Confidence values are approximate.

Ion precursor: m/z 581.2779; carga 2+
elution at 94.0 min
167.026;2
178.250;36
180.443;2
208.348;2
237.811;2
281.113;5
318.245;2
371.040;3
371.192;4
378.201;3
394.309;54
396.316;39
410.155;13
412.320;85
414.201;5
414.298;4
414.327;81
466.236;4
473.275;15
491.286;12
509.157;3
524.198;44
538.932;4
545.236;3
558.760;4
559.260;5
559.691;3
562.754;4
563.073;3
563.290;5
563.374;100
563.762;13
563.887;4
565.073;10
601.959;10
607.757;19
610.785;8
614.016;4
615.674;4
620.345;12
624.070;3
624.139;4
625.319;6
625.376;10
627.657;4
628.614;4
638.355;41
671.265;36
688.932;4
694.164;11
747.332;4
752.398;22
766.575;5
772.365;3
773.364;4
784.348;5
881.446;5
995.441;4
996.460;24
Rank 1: IYTIFNEDF
Reliability: 0.99
Elemental formula: C56H76N10O17 | Theoretical neutral mass: 1160.5390 Da | Backbone bonds with an ion: 6 of 8 | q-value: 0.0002 | From protein: 5-hydroxytryptamine receptor 1F (HTR1F, P30939) | Position in protein: 346-354 | Protein's organism: Homo sapiens | Observed mass: 1160.541 Da | Residues the ladder does not order: I1-T3
Labelled peaks: y2 (281.113) | b3 (378.201) | y3 (410.155) | b4-H2O (473.275) | b4 (491.286) | y4 (524.198) | b5-H2O (620.345) | b5 (638.355) | y5 (671.265) | b6 (752.398) | y6 (784.348) | b7 (881.446) | b8 (996.460)

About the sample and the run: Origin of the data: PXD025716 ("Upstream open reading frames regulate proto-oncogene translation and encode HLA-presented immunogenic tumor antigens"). Sampled organism(s): Homo sapiens. Experimental condition: material: CD34-enriched hematopoietic progenitor cells from mobilized blood; clinical group: benign (no hematological malignancy); extract: HLA class I peptides (W6/32 immunoaffinity); method: nano-LC-MS/MS, Orbitrap Fusion Lumos, CID, positive. Peptides analyzed as is, no protease digest. Fragmentation method: CID.